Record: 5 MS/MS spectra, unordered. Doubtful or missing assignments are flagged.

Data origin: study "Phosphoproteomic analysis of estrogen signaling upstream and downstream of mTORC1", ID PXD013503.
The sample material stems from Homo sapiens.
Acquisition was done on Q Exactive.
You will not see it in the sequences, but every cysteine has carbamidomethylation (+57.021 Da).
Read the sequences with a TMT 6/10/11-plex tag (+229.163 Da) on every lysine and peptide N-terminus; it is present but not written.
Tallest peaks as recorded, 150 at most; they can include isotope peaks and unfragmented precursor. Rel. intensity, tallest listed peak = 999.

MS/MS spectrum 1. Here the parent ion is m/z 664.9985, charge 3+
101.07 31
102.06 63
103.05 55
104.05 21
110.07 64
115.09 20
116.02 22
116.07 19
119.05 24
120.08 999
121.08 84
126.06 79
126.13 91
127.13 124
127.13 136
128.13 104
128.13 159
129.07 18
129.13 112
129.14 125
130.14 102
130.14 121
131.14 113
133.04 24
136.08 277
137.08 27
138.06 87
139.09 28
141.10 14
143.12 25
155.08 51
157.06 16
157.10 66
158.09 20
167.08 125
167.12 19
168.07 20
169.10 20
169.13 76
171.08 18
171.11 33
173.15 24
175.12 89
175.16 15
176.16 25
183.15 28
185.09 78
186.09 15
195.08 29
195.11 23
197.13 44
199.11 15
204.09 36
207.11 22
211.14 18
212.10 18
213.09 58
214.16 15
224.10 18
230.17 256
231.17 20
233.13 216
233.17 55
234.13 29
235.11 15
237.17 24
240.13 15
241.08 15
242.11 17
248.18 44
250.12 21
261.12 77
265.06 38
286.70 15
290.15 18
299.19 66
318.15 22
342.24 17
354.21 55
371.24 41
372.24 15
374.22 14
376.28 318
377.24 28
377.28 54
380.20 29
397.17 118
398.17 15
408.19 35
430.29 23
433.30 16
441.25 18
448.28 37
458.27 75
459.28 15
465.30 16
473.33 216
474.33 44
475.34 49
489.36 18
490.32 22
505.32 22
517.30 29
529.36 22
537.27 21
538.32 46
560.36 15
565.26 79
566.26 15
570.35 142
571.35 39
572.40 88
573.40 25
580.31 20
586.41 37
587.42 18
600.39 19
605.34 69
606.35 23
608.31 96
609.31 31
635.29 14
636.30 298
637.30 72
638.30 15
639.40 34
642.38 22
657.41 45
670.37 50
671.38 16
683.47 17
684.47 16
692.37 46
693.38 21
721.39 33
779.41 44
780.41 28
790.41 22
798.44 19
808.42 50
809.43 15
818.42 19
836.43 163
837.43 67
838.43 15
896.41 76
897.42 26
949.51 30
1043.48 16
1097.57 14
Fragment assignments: 175.12 (y1 +R), 371.24 (y3 +PV), 458.27 (y4 +S), 605.34 (y5 +F), 692.37 (y6 +S), 779.41 (y7 +S), 836.43 (y8 +G), 949.51 (y9 +L), 397.17 (b1 +S[Phospho]), 565.26 (b3 +PA), 636.30 (b4 +A), 896.41 (b6 +PY), 1043.48 (b7 +F), 158.09 (y1-NH3), 354.21 (y3-NH3), 441.25 (y4-NH3), 818.42 (y8-H2O), 538.32 (b4-H3PO4), 537.27 (a3), 608.31 (a4), 141.10 (int. PA-CO), 143.12 (int. LG-CO), 157.10 (int. SP-CO), 167.08 (int. SP-H2O), 169.10 (int. PA), 169.13 (int. PV-CO), 171.11 (int. LG), 185.09 (int. SP), 197.13 (int. PV), 207.11 (int. SF-CO), 233.13 (int. PY-CO), 235.11 (int. SF), 240.13 (int. PAA), 261.12 (int. PY), 408.19 (int. PYF), 120.08 (immonium F), 136.08 (immonium Y), 230.17 (whole tag), 126.13 (reporter), 127.13 (reporter), 127.13 (reporter), 128.13 (reporter), 128.13 (reporter), 129.13 (reporter), 129.14 (reporter), 130.14 (reporter), 130.14 (reporter), 131.14 (reporter), 121.08 (immonium F 13C), 137.08 (immonium Y 13C), 231.17 (whole tag 13C), 234.13 (int. PY-CO 13C), 372.24 (y3 13C), 398.17 (b1 13C), 459.28 (y4 13C), 566.26 (b3 13C), 606.35 (y5 13C), 609.31 (a4 13C), 637.30 (b4 13C), 638.30 (b4 13C2), 693.38 (y6 13C), 780.41 (y7 13C), 837.43 (y8 13C), 838.43 (y8 13C2), 897.42 (b6 13C)
Leading candidate: S[Phospho]PAAPYFLGSSFSPVR picked at isotope +1 (very strong, 99%)
Calculated mass: 1990.9757 Da
Intensity explained: 64%

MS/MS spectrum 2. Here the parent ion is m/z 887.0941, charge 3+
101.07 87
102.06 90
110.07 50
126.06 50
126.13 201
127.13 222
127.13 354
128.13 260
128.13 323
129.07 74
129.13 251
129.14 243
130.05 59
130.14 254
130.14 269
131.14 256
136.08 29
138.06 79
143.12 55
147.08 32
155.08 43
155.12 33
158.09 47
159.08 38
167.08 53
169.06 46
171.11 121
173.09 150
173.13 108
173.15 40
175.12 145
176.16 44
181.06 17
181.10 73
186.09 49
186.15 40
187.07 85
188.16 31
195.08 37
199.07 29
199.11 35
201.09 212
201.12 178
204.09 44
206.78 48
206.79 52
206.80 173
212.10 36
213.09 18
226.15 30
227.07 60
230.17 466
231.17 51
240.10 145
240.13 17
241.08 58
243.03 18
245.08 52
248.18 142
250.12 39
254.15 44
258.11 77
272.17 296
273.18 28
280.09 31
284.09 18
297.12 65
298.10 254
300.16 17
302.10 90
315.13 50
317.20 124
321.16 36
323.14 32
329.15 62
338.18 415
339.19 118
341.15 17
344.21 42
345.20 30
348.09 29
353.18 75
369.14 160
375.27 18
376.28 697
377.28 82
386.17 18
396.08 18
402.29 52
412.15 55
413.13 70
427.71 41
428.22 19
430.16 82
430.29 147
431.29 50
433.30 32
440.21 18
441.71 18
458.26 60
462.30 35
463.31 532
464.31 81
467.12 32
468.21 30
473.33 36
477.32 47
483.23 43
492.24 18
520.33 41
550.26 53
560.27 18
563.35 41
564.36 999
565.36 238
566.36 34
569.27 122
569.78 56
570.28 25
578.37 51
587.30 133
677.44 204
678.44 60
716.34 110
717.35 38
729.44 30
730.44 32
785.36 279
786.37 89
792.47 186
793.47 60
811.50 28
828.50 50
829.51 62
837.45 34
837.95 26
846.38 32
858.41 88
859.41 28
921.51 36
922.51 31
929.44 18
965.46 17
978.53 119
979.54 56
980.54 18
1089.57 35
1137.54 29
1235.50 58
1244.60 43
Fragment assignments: no assignments
Leading candidate: none found

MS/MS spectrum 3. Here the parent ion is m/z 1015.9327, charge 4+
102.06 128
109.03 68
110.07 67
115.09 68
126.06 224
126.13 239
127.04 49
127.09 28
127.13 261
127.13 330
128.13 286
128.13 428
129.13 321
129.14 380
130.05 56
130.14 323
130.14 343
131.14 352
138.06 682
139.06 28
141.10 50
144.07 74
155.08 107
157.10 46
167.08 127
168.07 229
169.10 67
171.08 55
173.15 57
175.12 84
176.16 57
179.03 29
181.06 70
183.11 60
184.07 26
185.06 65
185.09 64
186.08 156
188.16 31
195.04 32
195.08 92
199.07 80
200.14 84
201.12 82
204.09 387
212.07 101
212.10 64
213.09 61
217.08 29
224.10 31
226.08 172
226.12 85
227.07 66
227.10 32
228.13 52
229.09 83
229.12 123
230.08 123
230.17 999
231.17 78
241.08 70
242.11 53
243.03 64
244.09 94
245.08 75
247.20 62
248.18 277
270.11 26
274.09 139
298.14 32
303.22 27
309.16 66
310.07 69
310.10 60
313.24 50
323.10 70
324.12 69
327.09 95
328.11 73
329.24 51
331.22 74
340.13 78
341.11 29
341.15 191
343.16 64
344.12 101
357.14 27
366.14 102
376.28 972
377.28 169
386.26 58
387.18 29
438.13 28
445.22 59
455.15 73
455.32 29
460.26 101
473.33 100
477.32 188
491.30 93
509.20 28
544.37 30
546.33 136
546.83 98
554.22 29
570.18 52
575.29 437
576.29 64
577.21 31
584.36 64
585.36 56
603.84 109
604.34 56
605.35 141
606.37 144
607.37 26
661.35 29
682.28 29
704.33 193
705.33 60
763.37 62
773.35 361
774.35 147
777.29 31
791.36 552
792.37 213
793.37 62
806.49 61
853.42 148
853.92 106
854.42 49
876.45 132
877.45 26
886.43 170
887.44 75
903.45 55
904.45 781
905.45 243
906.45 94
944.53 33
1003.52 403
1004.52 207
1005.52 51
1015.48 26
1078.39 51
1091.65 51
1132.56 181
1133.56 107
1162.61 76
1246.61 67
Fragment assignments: 376.28 (y1 +K), 491.30 (y2 +D), 605.35 (y3 +N), 1091.65 (y5 +KE), 546.33 (y5 2+), 603.84 (y6 2+ +D), 661.35 (y7 2+ +D), 331.22 (b1 +T), 460.26 (b2 +E), 575.29 (b3 +D), 704.33 (b4 +E), 791.36 (b5 +S), 904.45 (b6 +L), 1003.52 (b7 +V), 1132.56 (b8 +E), 1246.61 (b9 +N), 853.42 (y11-H3PO4 2+), 773.35 (b5-H2O), 886.43 (b6-H2O), 303.22 (a1), 763.37 (a5), 876.45 (a6), 343.16 (int. VEN), 344.12 (int. NND), 102.06 (immonium E), 230.17 (whole tag), 126.13 (reporter), 127.13 (reporter), 127.13 (reporter), 128.13 (reporter), 128.13 (reporter), 129.13 (reporter), 129.14 (reporter), 130.14 (reporter), 130.14 (reporter), 131.14 (reporter), 231.17 (whole tag 13C), 377.28 (y1 13C), 546.83 (y5 2+ 13C), 576.29 (b3 13C), 604.34 (y6 2+ 13C), 705.33 (b4 13C), 774.35 (b5-H2O 13C), 792.37 (b5 13C), 793.37 (b5 13C2), 853.92 (y11-H3PO4 2+ 13C), 854.42 (y11-H3PO4 2+ 13C2), 877.45 (a6 13C), 887.44 (b6-H2O 13C), 905.45 (b6 13C), 906.45 (b6 13C2), 1004.52 (b7 13C), 1005.52 (b7 13C2), 1133.56 (b8 13C)
Leading candidate: TEDESLVENNDNIDET[Phospho]EGS[Phospho]EEDDKENDK picked at isotope +1 (very weak, 35%) / TEDESLVENNDN[Deamidated]IDET[Phospho]EGS[Phospho]EEDDKENDK (very weak, 35%) / TEDESLVENN[Deamidated]DNIDET[Phospho]EGS[Phospho]EEDDKENDK (very weak, 25%)

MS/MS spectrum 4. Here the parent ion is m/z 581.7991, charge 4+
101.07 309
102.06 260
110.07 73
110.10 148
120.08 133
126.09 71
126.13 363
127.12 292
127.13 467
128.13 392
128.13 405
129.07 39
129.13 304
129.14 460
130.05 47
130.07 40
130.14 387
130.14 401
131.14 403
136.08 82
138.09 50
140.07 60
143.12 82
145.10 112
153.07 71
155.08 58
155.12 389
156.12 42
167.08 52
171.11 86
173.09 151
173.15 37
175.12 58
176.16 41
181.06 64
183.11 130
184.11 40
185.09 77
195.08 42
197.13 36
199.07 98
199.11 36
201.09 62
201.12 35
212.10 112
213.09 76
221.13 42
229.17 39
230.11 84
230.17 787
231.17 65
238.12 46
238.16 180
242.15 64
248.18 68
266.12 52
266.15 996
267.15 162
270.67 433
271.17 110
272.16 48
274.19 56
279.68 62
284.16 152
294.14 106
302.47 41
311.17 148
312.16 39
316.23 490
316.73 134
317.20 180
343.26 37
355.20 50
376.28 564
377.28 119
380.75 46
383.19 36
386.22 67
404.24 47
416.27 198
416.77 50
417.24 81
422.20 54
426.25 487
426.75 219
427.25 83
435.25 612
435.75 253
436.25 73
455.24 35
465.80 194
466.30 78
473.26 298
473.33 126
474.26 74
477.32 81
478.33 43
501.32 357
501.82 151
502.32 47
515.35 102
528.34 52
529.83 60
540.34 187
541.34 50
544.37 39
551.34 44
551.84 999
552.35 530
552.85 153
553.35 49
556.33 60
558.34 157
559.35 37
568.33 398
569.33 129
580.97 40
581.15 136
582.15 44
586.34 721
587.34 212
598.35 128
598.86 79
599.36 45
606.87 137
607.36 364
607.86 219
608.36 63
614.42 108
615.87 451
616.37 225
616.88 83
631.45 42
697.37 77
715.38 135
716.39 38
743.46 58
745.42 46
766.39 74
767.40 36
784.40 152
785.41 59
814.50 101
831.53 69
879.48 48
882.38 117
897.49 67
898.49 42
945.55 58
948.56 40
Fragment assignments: no assignments
Leading candidate: unknown

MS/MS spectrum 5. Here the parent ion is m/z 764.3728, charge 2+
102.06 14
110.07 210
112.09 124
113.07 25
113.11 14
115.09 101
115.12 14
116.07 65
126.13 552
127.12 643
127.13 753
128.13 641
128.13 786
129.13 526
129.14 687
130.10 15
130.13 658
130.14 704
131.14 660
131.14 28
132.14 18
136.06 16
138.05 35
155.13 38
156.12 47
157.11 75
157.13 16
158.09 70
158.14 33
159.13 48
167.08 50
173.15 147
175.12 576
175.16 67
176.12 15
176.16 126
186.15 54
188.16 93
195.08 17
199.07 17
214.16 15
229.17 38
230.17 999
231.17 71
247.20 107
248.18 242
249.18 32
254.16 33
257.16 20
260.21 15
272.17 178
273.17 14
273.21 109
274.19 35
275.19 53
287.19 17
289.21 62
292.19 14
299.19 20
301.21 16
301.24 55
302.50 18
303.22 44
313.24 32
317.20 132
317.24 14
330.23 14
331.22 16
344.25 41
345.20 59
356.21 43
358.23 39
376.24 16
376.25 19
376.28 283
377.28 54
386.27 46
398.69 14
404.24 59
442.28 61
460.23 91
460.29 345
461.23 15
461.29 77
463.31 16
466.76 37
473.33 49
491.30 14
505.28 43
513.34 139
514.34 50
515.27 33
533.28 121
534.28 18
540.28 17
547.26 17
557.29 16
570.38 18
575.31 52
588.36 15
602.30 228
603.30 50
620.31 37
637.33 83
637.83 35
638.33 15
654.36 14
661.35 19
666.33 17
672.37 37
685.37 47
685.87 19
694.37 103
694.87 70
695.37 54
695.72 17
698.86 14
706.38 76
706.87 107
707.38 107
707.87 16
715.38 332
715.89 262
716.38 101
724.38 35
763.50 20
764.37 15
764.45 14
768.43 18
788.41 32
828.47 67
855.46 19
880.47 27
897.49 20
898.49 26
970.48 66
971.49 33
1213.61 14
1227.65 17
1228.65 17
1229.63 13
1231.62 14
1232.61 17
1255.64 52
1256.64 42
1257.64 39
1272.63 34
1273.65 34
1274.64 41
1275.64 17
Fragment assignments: 175.12 (y1 +R), 274.19 (y2 +V), 460.29 (y4 +SV), 575.31 (y5 +D), 828.47 (y7 +PR), 317.20 (b1 +S), 404.24 (b2 +S), 533.28 (b3 +E), 157.11 (y1-H2O), 158.09 (y1-NH3), 257.16 (y2-NH3), 442.28 (y4-H2O), 897.49 (y8-H3PO4), 515.27 (b3-H2O), 602.30 (b4-H3PO4), 855.46 (b6-H3PO4), 970.48 (b7-H3PO4), 1255.64 (b10-H3PO4), 289.21 (a1), 376.24 (a2), 505.28 (a3), 715.38 (p-H3PO4 2+), 764.37 (p 2+), 654.36 (int. PRDSVV), 102.06 (immonium E), 112.09 (immonium R-NH3), 230.17 (whole tag), 126.13 (reporter), 127.12 (reporter), 127.13 (reporter), 128.13 (reporter), 128.13 (reporter), 129.13 (reporter), 129.14 (reporter), 130.13 (reporter), 130.14 (reporter), 131.14 (reporter), 131.14 (reporter), 132.14 (reporter 13C), 176.12 (y1 13C), 231.17 (whole tag 13C), 461.29 (y4 13C), 534.28 (b3 13C), 603.30 (b4-H3PO4 13C), 715.89 (p-H3PO4 2+ 13C), 716.38 (p-H3PO4 2+ 13C2), 971.49 (b7-H3PO4 13C), 1256.64 (b10-H3PO4 13C), 1257.64 (b10-H3PO4 13C2)
Leading candidate: SSES[Phospho]PRDSVVR (very strong, 99%)
Calculated mass: 1526.7293 Da
Intensity explained: 70%